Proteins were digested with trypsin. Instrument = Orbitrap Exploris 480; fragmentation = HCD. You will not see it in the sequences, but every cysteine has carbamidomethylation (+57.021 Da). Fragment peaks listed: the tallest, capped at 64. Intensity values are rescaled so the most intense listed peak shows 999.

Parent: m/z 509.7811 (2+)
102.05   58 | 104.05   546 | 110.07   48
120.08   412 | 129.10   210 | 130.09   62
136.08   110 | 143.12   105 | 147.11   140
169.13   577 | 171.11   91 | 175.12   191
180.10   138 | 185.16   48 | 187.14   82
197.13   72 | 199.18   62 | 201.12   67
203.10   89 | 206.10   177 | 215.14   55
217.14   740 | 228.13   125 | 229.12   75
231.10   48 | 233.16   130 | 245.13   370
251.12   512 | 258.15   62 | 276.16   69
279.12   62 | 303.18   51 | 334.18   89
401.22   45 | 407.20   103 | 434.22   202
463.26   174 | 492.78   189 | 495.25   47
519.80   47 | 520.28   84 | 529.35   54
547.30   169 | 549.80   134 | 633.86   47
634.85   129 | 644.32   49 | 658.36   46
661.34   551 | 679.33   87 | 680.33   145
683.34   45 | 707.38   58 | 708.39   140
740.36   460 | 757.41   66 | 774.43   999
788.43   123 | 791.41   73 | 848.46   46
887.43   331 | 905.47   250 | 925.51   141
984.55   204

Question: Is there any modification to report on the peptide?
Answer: Negative.

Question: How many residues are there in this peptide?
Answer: Length: 8 residues.

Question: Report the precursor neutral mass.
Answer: A neutral mass of 1017.548 Da follows from (m/z − 1.00728) × 2.

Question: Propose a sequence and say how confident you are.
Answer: LMLNIMQR (almost certain)

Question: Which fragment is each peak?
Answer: 175.12 is y1, 303.18 is y2, 434.22 is y3, 547.30 is y4, 661.34 is y5, 774.43 is y6, 905.47 is y7, 245.13 is b2, 644.32 is y5-NH3, 757.41 is y6-NH3, 217.14 is a2, 104.05 is imm(M)
Probably mixed in: MFGYLMEK (2+), giving 147.11 is y1, 276.16 is y2, 279.12 is b2, 407.20 is y3, 520.28 is y4, 683.34 is y5, 740.36 is y6, 887.43 is y7